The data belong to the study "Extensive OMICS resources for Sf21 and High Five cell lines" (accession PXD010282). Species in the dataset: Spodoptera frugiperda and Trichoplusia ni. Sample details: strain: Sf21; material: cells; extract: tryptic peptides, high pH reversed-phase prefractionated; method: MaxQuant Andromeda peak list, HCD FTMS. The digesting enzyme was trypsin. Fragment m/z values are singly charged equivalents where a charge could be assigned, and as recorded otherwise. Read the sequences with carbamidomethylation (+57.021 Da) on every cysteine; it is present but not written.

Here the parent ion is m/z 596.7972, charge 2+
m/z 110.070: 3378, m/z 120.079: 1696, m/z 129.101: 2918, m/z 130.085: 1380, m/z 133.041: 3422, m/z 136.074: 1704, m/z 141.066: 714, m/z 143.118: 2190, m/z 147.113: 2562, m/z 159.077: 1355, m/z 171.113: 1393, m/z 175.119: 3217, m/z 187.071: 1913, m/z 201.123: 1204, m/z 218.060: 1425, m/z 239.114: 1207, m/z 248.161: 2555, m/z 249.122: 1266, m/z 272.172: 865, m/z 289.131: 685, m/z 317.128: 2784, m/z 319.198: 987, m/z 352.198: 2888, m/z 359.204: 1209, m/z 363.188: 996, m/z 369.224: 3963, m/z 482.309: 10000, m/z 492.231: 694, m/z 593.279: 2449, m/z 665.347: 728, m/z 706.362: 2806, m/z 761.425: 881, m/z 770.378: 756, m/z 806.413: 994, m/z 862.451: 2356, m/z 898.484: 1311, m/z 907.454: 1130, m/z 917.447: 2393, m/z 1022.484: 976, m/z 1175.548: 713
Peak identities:
129.101: y1-H2O+
130.085: y1-NH3+
133.041: immonium C(cam)
143.118: a2+
147.113: y1+
171.113: b2+
248.161: y2+
317.128: CGV internal
363.188: y3+
492.231: y4+
593.279: y5+
706.362: y6+
862.451: y8+
1022.484: y9+
Plausible peptides:
#1 VACGVITEDTK (confidence 0.99)
Modified residues: only the fixed ones
Molecular formula: C49H85N13O19S
Calculated monoisotopic mass: 1191.5805 Da
Precursor mass error: -0.6 ppm